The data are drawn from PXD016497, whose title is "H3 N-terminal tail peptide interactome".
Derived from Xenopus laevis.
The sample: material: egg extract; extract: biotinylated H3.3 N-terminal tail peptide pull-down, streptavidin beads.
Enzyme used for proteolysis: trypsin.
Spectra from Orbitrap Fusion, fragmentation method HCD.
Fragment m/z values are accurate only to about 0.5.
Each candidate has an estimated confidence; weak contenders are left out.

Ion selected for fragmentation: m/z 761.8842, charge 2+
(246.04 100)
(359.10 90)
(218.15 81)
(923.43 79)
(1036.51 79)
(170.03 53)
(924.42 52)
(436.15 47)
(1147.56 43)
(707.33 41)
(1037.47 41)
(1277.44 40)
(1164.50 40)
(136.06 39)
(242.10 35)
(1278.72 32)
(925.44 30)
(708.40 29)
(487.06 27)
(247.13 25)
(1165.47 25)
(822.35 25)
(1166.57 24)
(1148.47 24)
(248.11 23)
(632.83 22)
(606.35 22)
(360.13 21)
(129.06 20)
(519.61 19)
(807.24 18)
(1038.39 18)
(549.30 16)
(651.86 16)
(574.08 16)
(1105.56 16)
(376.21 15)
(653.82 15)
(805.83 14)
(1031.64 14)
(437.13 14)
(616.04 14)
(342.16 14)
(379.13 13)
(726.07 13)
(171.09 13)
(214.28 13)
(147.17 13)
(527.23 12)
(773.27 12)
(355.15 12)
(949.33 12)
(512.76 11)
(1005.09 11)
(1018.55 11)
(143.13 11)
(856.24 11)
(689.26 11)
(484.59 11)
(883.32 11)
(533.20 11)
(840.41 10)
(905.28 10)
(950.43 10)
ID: NMLQITDTGIGMTK
Chance of being right: 0.99
Modified residues: none
Elemental formula: C63H111N17O22S2
Theoretical neutral mass: 1521.7531 Da
Explained intensity: 59%
Residues the ladder does not order: N1-M2
Fragment ions:
* 129.06 = y1-H2O
* 147.17 = y1
* 218.15 = a2
* 246.04 = b2
* 248.11 = y2
* 342.16 = b3-NH3
* 359.10 = b3
* 360.13 = b3 iso1
* 379.13 = y3
* 436.15 = y4
* 437.13 = y4 iso1
* 487.06 = b4
* 549.30 = y5
* 606.35 = y6
* 707.33 = y7
* 822.35 = y8
* 923.43 = y9
* 924.42 = y9 iso1
* 1036.51 = y10
* 1037.47 = y10 iso1
* 1147.56 = y11-NH3
* 1148.47 = y11-NH3 iso1
* 1164.50 = y11
* 1165.47 = y11 iso1
* 1277.44 = y12